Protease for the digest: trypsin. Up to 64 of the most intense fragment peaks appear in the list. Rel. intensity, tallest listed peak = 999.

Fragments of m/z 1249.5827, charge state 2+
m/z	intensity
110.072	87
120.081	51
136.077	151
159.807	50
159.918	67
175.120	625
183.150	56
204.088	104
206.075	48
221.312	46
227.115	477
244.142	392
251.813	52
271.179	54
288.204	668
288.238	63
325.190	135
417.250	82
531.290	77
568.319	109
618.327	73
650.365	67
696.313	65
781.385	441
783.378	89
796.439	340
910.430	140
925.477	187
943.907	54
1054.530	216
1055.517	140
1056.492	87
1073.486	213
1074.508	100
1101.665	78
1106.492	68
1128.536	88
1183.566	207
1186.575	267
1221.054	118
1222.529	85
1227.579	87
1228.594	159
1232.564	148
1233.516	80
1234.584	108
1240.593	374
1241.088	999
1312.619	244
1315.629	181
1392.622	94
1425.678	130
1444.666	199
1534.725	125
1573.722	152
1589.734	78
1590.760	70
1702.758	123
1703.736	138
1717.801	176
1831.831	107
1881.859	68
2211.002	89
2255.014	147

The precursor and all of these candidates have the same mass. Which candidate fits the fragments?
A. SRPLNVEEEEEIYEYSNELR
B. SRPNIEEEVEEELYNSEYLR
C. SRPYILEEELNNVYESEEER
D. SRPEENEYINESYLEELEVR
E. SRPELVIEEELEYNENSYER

SRPLNVEEEEEIYEYSNELR, labeled A. Ion matches (b and y): 24 for A, 15 for B, 4 for C, 4 for D and 4 for E.

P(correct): 0.99
Peak labels:
* 136.077 = imm Y
* 175.120 = y1
* 227.115 = b2-NH3
* 244.142 = b2
* 271.179 = y2-NH3
* 288.204 = y2
* 325.190 = internal PLN
* 417.250 = y3
* 531.290 = y4
* 568.319 = b5
* 618.327 = y5
* 650.365 = b6-NH3
* 781.385 = y6
* 796.439 = b7
* 910.430 = y7
* 925.477 = b8
* 1054.530 = b9
* 1073.486 = y8
* 1183.566 = b10
* 1186.575 = y9
* 1240.593 = parent-H2O^2
* 1241.088 = parent-NH3^2
* 1312.619 = b11
* 1315.629 = y10
* 1425.678 = b12
* 1444.666 = y11
* 1573.722 = y12
* 1702.758 = y13
* 1717.801 = b14
* 1831.831 = y14
* 2211.002 = b18
* 2255.014 = y18